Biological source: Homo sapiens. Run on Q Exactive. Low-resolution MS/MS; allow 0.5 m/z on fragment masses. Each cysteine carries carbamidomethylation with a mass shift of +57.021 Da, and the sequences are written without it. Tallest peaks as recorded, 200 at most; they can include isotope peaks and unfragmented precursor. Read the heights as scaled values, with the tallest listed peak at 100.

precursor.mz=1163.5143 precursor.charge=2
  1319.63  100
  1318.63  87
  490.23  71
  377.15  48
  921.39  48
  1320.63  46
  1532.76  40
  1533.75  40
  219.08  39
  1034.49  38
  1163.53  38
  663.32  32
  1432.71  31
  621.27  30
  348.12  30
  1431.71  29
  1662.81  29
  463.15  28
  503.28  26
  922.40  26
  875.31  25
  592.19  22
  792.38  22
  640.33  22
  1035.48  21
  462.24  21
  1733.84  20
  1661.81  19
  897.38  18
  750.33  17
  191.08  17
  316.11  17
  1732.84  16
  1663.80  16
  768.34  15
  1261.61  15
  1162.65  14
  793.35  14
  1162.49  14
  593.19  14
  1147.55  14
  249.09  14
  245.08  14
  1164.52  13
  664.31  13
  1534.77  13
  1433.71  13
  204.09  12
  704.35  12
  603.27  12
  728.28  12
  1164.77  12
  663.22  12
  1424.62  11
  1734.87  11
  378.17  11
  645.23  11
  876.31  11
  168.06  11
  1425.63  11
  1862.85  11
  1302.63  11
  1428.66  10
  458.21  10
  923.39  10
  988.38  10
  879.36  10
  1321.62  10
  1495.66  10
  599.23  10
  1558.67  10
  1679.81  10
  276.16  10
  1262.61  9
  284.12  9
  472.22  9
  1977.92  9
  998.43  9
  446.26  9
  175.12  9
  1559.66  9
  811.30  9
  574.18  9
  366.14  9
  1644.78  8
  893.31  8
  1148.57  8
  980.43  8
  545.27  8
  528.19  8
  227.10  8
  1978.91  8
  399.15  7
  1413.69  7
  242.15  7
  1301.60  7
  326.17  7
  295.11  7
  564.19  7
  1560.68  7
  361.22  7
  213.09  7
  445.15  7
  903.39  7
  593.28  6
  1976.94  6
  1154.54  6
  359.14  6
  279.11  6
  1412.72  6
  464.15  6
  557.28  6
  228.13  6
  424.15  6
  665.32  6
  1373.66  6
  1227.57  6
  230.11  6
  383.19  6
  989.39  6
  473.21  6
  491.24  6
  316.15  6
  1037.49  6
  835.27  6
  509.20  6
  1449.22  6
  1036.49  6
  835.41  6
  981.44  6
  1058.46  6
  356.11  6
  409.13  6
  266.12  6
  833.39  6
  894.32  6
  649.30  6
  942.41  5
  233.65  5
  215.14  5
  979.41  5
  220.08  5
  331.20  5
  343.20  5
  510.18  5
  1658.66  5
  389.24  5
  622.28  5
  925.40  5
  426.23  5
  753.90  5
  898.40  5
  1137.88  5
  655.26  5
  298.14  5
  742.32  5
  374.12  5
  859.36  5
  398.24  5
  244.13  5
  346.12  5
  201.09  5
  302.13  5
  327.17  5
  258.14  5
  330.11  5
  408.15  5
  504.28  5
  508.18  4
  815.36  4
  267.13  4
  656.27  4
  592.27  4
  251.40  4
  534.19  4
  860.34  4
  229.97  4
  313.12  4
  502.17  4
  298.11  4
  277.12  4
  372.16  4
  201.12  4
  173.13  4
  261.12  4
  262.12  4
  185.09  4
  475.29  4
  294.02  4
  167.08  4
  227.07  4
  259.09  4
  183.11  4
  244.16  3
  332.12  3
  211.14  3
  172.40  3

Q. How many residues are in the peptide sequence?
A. 20 residues.

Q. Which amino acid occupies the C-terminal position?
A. Residue: arginine (R).

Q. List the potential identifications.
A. S(+79.97)ARKAATQADPLDEEEEETR 98%

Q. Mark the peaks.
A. y1 at 175.12; y2 at 276.16; y4 at 534.19; y5 at 663.32; y6 at 792.38; y7 at 921.39; y12 at 1432.71; y14 at 1661.81; y15 at 1732.84; y2-H2O at 258.14; y5-H2O at 645.23; y7-H2O at 903.39; y14-NH3 at 1644.78; b3-H2O at 377.15; a2 at 211.14; y5 isotope at 664.31; y6 isotope at 793.35; y7 isotope at 922.40; y12 isotope at 1433.71; y15 isotope at 1733.84

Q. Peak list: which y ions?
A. y1, y2, y4, y5, y6, y7, y12, y14 and y15.

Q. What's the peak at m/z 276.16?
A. The m/z 276.16 peak is y2, meaning the last 2 residues (TR), charge 1+.